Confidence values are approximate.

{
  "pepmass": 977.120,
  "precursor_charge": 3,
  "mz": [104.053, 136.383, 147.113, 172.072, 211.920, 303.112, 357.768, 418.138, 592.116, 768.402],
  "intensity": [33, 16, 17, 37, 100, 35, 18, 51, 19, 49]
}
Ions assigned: {"147.113": "y1+", "768.402": "y6+", "172.072": "b2+", "303.112": "b3+", "418.138": "b4+", "104.053": "imm. M"}
Best candidate: NGMDLADEVGDETTGDMLLAIHQNIEK
Confidence: 0.60
Precursor neutral mass: 2928.338 Da

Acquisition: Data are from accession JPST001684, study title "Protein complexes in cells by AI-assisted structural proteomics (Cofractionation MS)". Derived from Bacillus subtilis subsp. subtilis str. 168. Recorded for this sample: strain: 168. enzyme=trypsin. Instrument used: Q Exactive.